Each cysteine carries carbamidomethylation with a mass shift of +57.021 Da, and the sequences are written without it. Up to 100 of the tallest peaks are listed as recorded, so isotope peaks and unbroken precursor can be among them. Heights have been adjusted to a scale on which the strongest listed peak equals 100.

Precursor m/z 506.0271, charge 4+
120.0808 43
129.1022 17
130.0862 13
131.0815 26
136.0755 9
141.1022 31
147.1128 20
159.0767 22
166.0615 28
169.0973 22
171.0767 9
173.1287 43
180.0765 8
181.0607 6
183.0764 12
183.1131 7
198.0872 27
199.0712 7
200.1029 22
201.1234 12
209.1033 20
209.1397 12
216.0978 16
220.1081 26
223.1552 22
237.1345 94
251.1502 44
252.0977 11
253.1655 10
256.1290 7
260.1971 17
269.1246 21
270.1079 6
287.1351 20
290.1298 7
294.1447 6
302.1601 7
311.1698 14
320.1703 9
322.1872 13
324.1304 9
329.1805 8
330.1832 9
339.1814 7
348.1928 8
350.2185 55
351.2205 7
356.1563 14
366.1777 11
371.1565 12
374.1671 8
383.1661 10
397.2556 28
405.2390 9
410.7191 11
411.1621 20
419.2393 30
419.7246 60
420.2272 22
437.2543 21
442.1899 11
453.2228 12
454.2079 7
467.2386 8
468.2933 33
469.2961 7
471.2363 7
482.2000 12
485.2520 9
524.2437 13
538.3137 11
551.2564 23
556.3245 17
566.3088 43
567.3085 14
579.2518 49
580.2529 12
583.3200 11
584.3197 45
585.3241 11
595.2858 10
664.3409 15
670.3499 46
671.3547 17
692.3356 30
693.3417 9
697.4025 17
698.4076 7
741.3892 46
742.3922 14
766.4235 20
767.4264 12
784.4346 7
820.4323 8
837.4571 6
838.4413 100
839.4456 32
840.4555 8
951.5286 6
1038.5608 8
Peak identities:
- 838.44: y8
- 237.13: b2
- 419.72: y8^2
- 350.22: b3
- 579.25: internal PASDAH
- 670.35: y6
- 741.39: y7
- 584.32: b5
- 251.15: internal HL
- 566.31: b5-H2O
- 173.13: internal LS-CO
- 120.08: F immonium
- 468.29: y4
- 839.45: y8 isotope
- 141.10: internal PA-CO
- 419.24: b4-H2O
- 397.26: y3
- 198.09: internal QS-H2O
- 131.08: internal SA-CO
- 159.08: internal SA
- 223.16: internal HL-CO
- 420.23: y8^2 isotope
- 169.10: internal PA
- 200.10: internal AQ
- 269.12: internal SAQ-H2O
- 437.25: b4
- 766.42: b7-H2O
- 209.10: internal AH
- 287.14: internal SAQ
- 411.16: internal SDAH
- 147.11: y1
- 260.20: y2
- 556.32: a5
- 697.40: b6
- 129.10: y1-H2O
- 671.35: y6 isotope
- 216.10: internal QS
- 311.17: internal QSL-H2O
- 742.39: y7 isotope
- 567.31: b5-H2O isotope
- 322.19: internal AHL
- 130.09: y1-NH3
- 371.16: internal PASD
- 209.14: a2
- 201.12: internal LS
- 767.43: b7-H2O isotope
- 580.25: internal PASDAH isotope
- 583.32: y5
- 410.72: y8-H2O^2
- 442.19: internal PASDA
- 585.32: b5 isotope
- 330.18: internal LSF-H2O
- 485.25: internal HLSF
- 324.13: internal DAH
- 840.46: y8 2nd isotope
- 374.17: internal SAQS
- 820.43: y8-H2O
- 329.18: internal QSL
- 348.19: internal LSF
- 1038.56: y10
- 469.30: y4 isotope
- 351.22: b3 isotope
- 784.43: b7
- 698.41: b6 isotope
- 256.13: internal PAS
- 183.11: internal LS-H2O
- 837.46: b8-H2O
- 951.53: y9
Ranked matches:
  VHLSFLSAQSLPASDAHLK (prob. 99%)
Modified residues: none
Matched intensity: 81%
Measured neutral mass: 2020.079 Da

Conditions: Peptides were produced with trypsin as the protease. The mass spectrometer was Q Exactive.